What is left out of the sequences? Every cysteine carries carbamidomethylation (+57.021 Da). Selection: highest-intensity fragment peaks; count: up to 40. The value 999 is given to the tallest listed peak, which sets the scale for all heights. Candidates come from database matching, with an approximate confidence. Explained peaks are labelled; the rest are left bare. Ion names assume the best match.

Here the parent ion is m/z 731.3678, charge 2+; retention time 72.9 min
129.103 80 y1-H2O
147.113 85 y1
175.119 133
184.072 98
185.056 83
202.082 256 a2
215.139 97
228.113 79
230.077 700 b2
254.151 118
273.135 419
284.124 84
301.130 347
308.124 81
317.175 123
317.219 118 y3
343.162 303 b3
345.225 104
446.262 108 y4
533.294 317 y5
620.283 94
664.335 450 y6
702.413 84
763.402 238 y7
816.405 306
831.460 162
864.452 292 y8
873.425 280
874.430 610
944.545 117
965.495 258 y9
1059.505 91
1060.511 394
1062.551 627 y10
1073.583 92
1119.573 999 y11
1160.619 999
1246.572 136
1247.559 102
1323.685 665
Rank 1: NDLGPTTVMSEGLK 99%
Formula: C61H104N16O23S
Precursor error: +2.0 ppm
Explained intensity: 45%
Bonds covered: 11 of 13
Protein match: NAD(P)-binding domain-containing protein (g.32845, A0A1B6FYX7)
Observed mass: 1460.721 Da
Order not shown by the fragments: N1-D2, G12-L13
Another precursor seems to contribute: HYSELELEAITR/2 at m/z 730.87, with y1 175.119, b2 301.130, y6 702.413, y7 831.460, y8 944.545, y9 1073.583, y10 1160.619, y11 1323.685

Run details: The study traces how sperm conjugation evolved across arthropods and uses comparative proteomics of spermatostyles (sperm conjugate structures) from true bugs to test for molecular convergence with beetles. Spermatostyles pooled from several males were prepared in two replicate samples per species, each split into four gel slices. Sample conditions: organism: Cuerna striata; material: spermatostyles (pooled from several males); extract: SDS-PAGE gel slice, in-gel tryptic digest; fraction: gel slice 3. The proteins underwent trypsin digestion. Note that the instrument was Orbitrap Fusion Lumos.